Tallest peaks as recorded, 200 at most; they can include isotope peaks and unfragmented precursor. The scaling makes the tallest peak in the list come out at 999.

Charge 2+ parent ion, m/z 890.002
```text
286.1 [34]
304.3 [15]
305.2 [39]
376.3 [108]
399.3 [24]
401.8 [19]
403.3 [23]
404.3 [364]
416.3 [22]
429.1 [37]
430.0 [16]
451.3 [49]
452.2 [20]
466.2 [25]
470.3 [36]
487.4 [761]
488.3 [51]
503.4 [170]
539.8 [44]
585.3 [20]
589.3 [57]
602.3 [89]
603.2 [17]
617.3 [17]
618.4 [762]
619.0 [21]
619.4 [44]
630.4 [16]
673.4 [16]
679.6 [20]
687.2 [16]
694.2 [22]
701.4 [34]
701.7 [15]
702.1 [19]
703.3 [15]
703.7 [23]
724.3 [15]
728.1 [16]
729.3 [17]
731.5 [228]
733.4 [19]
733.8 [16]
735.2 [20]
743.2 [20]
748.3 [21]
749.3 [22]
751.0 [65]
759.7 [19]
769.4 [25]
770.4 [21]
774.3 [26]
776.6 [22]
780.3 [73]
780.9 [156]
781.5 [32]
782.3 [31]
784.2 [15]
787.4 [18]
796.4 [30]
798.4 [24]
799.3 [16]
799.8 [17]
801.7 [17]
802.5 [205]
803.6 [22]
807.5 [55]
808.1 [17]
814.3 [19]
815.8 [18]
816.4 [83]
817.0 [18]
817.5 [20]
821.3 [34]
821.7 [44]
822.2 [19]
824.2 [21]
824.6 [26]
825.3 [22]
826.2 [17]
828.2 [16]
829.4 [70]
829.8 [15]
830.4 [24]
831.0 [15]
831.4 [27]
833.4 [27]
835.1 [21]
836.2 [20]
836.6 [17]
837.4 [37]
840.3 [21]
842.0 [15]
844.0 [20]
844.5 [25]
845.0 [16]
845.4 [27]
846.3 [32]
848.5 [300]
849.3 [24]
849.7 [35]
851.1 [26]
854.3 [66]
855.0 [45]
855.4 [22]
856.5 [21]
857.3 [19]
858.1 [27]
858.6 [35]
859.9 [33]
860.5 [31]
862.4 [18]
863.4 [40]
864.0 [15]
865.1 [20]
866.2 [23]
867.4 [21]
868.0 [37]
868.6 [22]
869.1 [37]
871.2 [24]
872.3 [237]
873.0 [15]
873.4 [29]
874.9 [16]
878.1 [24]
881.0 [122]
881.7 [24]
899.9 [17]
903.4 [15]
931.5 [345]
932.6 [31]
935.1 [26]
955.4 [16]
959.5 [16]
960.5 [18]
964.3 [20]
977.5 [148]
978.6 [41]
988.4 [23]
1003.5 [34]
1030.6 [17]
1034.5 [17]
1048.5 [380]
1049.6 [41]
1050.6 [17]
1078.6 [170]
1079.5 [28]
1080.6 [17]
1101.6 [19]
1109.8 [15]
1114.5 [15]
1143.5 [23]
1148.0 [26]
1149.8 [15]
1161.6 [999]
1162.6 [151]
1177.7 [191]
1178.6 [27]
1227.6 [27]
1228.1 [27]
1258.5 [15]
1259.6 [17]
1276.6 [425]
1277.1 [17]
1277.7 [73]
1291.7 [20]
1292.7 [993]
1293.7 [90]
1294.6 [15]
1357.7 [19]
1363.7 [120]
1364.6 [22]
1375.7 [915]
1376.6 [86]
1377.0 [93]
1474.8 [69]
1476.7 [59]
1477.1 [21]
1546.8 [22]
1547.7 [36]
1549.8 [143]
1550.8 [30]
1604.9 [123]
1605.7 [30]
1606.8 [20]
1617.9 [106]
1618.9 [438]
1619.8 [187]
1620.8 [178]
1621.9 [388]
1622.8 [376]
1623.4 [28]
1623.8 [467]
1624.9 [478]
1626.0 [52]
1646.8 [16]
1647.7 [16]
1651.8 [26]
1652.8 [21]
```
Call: [+304.2071]-VVDIAEFVDALQR
Assignment confidence: 0.99
PTMs: a TMTpro tag on the N-terminus
Chemical formula: C74[13C]7H132N18[15N]2O24
Intensity explained: 55%
Backbone bonds with an ion: 11 of 12
Peak annotations:
- 376.3: a_1
- 399.3: y_3-17
- 404.3: b_1
- 416.3: y_3
- 470.3: y_4-17
- 487.4: y_4
- 488.3: y_4 13C
- 503.4: b_2
- 585.3: y_5-17
- 602.3: y_5
- 603.2: y_5 13C
- 618.4: b_3
- 701.4: y_6
- 731.5: b_4
- 802.5: b_5
- 803.6: b_5 13C
- 848.5: y_7
- 849.3: y_7 13C
- 881.0: precursor-18(2+)
- 931.5: b_6
- 932.6: b_6 13C
- 977.5: y_8
- 978.6: y_8 13C
- 1048.5: y_9
- 1049.6: y_9 13C
- 1078.6: b_7
- 1079.5: b_7 13C
- 1161.6: y_10
- 1162.6: y_10 13C
- 1177.7: b_8
- 1178.6: b_8 13C
- 1276.6: y_11
- 1292.7: b_9
- 1293.7: b_9 13C
- 1363.7: b_10
- 1364.6: b_10 13C
- 1375.7: y_12
- 1376.6: y_12 13C
- 1604.9: b_12
- 1605.7: b_12 13C

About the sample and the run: Sample source (organism): Streptomyces formicae. Experimental condition: material: whole-cell biomass; medium: SFM agar; time: 5 days growth. Digestion was done with trypsin. MS instrument: Orbitrap Eclipse | fragmentation: CID. Fragments were measured at unit resolution, so match them within 0.5 m/z.